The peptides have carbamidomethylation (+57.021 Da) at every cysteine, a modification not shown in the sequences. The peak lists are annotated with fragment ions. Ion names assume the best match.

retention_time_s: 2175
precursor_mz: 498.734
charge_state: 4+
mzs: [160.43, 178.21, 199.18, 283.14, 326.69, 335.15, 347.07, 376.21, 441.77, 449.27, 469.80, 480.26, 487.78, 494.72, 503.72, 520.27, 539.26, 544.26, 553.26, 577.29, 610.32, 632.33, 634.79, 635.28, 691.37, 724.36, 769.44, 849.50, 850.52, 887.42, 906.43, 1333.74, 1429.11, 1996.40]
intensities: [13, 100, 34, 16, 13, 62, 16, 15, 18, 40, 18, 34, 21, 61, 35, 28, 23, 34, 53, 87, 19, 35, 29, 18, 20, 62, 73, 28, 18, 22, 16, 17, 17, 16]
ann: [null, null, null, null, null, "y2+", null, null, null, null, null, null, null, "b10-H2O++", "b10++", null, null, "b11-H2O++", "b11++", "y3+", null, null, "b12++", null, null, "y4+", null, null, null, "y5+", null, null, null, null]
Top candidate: GKHDGSHEGTVYFK[+114.0429]CR
Match probability: 90%
Modified residues: a diglycine remnant of ubiquitin on K14 | Formula: C84H126N28O27S | Share of listed intensity explained: 40% | Bonds covered: 5 of 15 | From protein: Tubulin-specific chaperone E (TBCE, Q15813) | Protein's organism: Homo sapiens | Neutral mass: 1990.907 Da

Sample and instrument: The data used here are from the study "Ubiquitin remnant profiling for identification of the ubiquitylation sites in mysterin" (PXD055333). Species sampled: Homo sapiens. The sample: strain: HEK293T; material: cells; genotype: mysterin wild type overexpression; extract: K-ε-GG ubiquitin remnant peptide enrichment. Digestion: trypsin. The measurements used Orbitrap Fusion Lumos as the mass spectrometer and HCD for fragmentation.